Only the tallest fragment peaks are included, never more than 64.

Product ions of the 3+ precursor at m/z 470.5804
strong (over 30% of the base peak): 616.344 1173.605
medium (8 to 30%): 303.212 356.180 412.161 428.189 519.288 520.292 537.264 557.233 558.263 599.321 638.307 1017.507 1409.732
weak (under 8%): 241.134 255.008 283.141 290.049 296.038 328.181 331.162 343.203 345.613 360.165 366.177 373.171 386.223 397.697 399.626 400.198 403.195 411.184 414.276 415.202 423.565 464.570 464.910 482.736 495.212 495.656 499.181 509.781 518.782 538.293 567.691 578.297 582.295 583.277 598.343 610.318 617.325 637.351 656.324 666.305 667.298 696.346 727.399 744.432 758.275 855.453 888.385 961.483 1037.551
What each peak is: y2 (303.212) | b3-H2O (356.180) | b6²⁺ (397.697) | internal VHY (400.198) | prec-H2O³⁺ (464.570) | prec-NH3³⁺ (464.910) | y8²⁺ (518.782) | y4 (519.288) | b4 (537.264) | y9-H2O²⁺ (578.297) | y5-NH3 (599.321) | y5 (616.344) | a5 (638.307) | b5 (666.305) | y6-NH3 (727.399) | y6 (744.432) | y7-H2O (855.453) | y9 (1173.605) | prec (1409.732)
Proposed peptide: HVHYEKPSEKR (secure, 99%)
Chemical formula: C62H96N20O18; Calculated mass: 1408.7211 Da; Bonds covered: 7 of 10; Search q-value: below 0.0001; From protein: Small ribosomal subunit protein bS21 (rpsU, Q9A3A7); Residues: 44-54; Species: Caulobacter vibrioides; Neutral mass: 1408.719 Da; Order not shown by the fragments: H1-V2, S8-E9, K10-R11

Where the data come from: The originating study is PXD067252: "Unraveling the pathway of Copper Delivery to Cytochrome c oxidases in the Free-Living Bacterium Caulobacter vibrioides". Taxonomy: Caulobacter vibrioides NA1000. Proteins were proteolysed with trypsin. Spectra from timsTOF Pro.